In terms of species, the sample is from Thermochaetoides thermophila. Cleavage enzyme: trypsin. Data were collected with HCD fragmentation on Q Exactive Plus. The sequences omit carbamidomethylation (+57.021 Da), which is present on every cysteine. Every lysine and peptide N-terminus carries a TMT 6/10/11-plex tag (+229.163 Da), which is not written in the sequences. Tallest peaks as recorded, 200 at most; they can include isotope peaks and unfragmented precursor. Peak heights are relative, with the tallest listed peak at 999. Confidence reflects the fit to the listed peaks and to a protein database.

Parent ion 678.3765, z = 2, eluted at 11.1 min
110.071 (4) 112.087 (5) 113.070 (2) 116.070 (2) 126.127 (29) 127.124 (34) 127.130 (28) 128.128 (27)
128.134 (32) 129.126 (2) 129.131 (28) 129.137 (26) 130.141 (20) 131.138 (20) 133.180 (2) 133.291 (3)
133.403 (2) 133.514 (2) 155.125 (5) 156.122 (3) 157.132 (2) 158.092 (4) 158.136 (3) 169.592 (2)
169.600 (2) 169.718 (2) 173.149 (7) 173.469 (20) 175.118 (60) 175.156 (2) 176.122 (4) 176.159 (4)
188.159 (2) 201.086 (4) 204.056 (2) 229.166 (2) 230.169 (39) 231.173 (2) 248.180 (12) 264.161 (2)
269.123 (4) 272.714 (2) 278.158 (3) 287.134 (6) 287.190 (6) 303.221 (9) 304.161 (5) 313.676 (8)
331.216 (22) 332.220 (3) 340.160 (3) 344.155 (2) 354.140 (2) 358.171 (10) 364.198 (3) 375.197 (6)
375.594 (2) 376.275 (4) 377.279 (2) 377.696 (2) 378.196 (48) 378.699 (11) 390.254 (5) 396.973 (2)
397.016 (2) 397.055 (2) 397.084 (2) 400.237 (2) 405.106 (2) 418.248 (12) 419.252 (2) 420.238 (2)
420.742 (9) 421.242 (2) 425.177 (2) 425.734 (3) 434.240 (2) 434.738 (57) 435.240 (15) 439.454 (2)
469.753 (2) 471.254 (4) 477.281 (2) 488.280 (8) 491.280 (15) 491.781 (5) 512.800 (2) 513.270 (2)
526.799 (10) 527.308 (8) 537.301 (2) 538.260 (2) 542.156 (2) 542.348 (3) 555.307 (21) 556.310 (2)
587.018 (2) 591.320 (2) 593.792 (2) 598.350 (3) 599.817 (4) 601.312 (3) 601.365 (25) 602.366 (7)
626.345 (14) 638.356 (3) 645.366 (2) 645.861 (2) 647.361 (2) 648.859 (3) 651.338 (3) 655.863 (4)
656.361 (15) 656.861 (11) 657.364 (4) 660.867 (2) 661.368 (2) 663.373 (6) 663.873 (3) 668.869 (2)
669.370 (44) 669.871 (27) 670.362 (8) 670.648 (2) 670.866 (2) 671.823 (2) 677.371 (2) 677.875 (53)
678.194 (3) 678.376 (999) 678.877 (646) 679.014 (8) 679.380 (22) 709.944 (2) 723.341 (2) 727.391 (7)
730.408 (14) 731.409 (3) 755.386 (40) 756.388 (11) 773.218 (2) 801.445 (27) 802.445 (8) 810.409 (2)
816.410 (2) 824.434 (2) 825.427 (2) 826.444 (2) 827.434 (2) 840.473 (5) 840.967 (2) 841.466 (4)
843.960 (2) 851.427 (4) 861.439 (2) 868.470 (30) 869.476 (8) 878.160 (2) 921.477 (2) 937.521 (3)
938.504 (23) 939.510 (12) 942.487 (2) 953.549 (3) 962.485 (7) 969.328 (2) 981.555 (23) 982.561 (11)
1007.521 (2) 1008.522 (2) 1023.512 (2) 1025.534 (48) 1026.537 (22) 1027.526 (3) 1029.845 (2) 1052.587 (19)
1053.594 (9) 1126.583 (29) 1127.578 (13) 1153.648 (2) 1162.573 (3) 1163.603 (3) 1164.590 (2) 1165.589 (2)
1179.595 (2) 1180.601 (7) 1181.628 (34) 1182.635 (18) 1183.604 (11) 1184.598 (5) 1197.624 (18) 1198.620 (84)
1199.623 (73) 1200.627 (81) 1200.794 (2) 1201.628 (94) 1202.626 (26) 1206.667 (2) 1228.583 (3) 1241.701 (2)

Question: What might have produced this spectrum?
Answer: TSHAELLAER [0.99]

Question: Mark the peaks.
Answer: Imm-H at 110.071; Imm-R-NH3 at 112.087; tag reporter at 126.127; tag reporter at 127.124; tag reporter at 127.130; tag reporter at 128.128; tag reporter at 128.134; tag reporter at 129.126; tag reporter at 129.131; tag reporter at 129.137; tag reporter at 130.141; tag reporter at 131.138; y(1)-NH3 at 158.092; y(1) at 175.118; y(1) 13C at 176.122; internal AE at 201.086; tag ion at 230.169; tag ion 13C at 231.173; y(2)-NH3 at 287.134; a(1) at 303.221; y(2) at 304.161; b(1) at 331.216; b(1) 13C at 332.220; y(3)-NH3 at 358.171; y(3) at 375.197; b(5)++ at 378.196; b(5)++ 13C at 378.699; a(2) at 390.254; b(2)-H2O at 400.237; b(2) at 418.248; b(2) 13C at 419.252; internal SHAE at 425.177; b(6)-H2O++ at 425.734; b(6)++ at 434.738; b(6)++ 13C at 435.240; y(8)++ at 469.753; y(4)-NH3 at 471.254; y(4) at 488.280; b(7)++ at 491.280; b(7)++ 13C at 491.781; y(9)++ at 513.270; b(8)++ at 526.799; a(3) at 527.308; b(3)-H2O at 537.301; b(3) at 555.307; b(3) 13C at 556.310; b(9)++ at 591.320; a(4) at 598.350; y(5) at 601.365; y(5) 13C at 602.366; b(4) at 626.345; precursor-H2O++ at 669.370; precursor-H2O++ 13C at 669.871; precursor++ at 678.376; precursor++ 13C at 678.877; precursor++ 13C2 at 679.380; a(5) at 727.391; y(6) at 730.408; y(6) 13C at 731.409; b(5) at 755.386; b(5) 13C at 756.388; y(7) at 801.445; y(7) 13C at 802.445; a(6) at 840.473; b(6) at 868.470; b(6) 13C at 869.476; y(8)-NH3 at 921.477; y(8) at 938.504; y(8) 13C at 939.510; b(7) at 981.555; b(7) 13C at 982.561; y(9)-H2O at 1007.521; y(9)-H2O 13C at 1008.522; y(9) at 1025.534; y(9) 13C at 1026.537; b(8) at 1052.587; b(8) 13C at 1053.594; b(9) at 1181.628; b(9) 13C at 1182.635

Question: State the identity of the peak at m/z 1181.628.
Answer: The m/z 1181.628 peak is b(9), meaning the first 9 residues (TSHAELLAE), charge 1+.